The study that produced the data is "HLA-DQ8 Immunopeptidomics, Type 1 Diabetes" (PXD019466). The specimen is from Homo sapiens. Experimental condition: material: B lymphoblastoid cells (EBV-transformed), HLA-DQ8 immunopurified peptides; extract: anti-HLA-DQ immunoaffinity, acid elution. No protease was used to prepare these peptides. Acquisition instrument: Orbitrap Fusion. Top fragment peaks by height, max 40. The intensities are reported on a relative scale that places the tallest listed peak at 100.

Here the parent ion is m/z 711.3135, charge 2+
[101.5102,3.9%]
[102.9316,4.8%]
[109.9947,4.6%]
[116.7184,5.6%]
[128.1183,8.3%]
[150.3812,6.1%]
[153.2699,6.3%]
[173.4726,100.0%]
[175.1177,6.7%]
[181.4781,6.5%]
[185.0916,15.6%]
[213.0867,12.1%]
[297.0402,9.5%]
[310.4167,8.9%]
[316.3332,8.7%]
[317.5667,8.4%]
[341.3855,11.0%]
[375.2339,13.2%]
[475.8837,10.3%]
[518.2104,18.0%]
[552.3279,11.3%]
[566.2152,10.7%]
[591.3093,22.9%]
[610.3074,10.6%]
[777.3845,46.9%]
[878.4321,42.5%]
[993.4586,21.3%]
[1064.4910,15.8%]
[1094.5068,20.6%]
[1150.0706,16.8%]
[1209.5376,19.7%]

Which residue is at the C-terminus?
Arginine, i.e. R.

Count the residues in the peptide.
Residues: 12.

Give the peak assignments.
* 175.1177 = y1 +R
* 375.2339 = y3 +VT
* 591.3093 = y5 +SE
* 777.3845 = y6 +W
* 878.4321 = y7 +T
* 993.4586 = y8 +D
* 1094.5068 = y9 +T
* 1209.5376 = y10 +D
* 213.0867 = b2 +DP
* 185.0916 = a2

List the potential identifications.
* DPDTDTWSEVTR [99%]

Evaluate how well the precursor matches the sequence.
The error is +1.3 ppm relative to the theoretical m/z of 711.3126.